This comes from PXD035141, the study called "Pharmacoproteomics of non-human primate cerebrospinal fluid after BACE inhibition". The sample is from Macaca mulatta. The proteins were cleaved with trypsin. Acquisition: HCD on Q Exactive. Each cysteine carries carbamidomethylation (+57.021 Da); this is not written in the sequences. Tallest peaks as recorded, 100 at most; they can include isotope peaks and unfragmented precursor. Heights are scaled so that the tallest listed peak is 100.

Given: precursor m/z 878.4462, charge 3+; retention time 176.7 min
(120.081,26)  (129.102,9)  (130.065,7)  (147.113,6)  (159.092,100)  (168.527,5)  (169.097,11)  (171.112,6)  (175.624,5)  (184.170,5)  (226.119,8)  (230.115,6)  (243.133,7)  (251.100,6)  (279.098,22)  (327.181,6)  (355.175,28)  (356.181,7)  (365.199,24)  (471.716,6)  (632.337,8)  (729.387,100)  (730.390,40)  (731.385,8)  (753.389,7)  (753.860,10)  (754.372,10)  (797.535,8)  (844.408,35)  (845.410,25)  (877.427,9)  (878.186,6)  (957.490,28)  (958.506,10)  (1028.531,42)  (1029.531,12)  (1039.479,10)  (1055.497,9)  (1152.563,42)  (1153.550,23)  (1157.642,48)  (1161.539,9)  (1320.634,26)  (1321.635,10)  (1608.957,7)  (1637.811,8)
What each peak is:
* 147.113 = y1
* 632.337 = y6
* 729.387 = y7
* 365.199 = y7(2+)
* 844.408 = y8
* 957.490 = y9
* 1028.531 = y10
* 279.098 = b2
* 1039.479 = b8
* 1152.563 = b9
* 1320.634 = b11
* 753.860 = b12(2+)
* 129.102 = y1-H2O
* 251.100 = a2
* 169.097 = internal PA
* 171.112 = internal VA
* 243.133 = internal IE
* 355.175 = internal PAW
* 120.081 = imm F
* 159.092 = imm W
* 356.181 = internal PAW 13C
* 730.390 = y7 13C
* 845.410 = y8 13C
* 1029.531 = y10 13C
* 1321.635 = b11 13C
Hits: {"DYIEFNKEIPAWVALDPAAQNTK": "99%"}
Calculated mass: 2632.3173 Da; Error: -0.2 ppm; Matched intensity: 75%; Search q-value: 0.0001; Source protein: Zinc-alpha-2-glycoprotein (AZGP1, F6YWS9); Residues: 143-165; Stretches of unproven order: D1-Y2, I3-E8, P10-A11, A18-T22